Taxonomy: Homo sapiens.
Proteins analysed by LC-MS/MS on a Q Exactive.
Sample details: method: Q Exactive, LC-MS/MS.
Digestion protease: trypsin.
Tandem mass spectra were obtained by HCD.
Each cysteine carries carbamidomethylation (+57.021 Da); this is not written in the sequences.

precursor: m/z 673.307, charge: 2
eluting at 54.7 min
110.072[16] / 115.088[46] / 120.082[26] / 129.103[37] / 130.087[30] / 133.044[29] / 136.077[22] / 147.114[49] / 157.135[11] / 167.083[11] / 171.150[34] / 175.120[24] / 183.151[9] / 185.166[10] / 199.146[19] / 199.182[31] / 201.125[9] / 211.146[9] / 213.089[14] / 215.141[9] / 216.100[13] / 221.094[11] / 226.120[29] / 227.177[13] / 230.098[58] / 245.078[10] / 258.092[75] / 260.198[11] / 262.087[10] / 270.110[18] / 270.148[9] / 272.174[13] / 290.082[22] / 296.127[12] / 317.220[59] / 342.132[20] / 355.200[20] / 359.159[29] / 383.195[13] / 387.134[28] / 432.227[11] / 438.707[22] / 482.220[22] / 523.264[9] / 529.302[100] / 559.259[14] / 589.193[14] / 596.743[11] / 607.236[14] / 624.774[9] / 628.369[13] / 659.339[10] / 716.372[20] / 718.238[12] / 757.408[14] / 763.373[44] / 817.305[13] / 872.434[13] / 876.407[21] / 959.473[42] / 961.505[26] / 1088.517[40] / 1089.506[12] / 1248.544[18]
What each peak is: 147.114 (y_1), 260.198 (y_2), 317.220 (y_3), 529.302 (y_5), 628.369 (y_6), 757.408 (y_7), 872.434 (y_8), 959.473 (y_9), 1088.517 (y_10), 1248.544 (y_11), 624.774 (y_11^2+), 258.092 (b_2), 387.134 (b_3), 589.193 (b_5), 718.238 (b_6), 817.305 (b_7), 129.103 (y_1-18), 130.087 (y_1-17), 230.098 (a_2), 213.089 (int(PD)), 245.078 (int(DE)), 262.087 (int(CQ[+0.9840]-28)), 270.110 (int(PDG)), 290.082 (int(CQ[+0.9840])), 383.195 (int(PDGI)), 133.044 (imm C(cam))
Top candidate: PCQ[+0.9840]SDEVPDGIK
How sure: confident
Theoretical neutral mass: 1344.5867 Da; Matched intensity: 52%; Bond coverage: 10 of 11; Protein match: ERO1-like protein alpha (ERO1A, Q96HE7); Residues: 103-114; Neutral mass: 1344.599 Da; Order not shown by the fragments: P8-D9